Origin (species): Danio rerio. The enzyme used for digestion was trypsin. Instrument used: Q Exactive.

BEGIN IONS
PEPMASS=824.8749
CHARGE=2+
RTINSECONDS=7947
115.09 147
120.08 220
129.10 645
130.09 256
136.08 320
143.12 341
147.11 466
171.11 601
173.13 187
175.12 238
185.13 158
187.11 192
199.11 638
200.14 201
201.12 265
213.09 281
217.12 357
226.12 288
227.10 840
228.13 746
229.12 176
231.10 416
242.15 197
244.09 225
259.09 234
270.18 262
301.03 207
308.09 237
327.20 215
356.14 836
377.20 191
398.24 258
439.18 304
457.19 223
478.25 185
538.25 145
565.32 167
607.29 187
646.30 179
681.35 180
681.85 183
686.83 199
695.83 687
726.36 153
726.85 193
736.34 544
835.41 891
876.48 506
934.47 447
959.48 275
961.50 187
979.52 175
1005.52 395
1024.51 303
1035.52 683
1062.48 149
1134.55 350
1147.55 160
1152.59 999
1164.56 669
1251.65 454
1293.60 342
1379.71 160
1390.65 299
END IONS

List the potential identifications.
EEPEETVVEETTEK
Certainty: 99%
Lower-ranked matches: none found

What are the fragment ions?
147.11 → y1
377.20 → y3
478.25 → y4
607.29 → y5
736.34 → y6
835.41 → y7
934.47 → y8
1035.52 → y9
1164.56 → y10
1293.60 → y11
1390.65 → y12
695.83 → y12++
259.09 → b2
356.14 → b3
129.10 → y1-H2O
130.09 → y1-NH3
686.83 → y12-H2O++
231.10 → a2
457.19 → internal-PEET
Probable co-eluting peptide: AVVQVFEGTSGIDAKK/2 at m/z 824.95, with b2 171.11, b3 270.18, b4 398.24, y9 876.48, y10 1005.52, y11 1152.59, y12 1251.65, y13 1379.71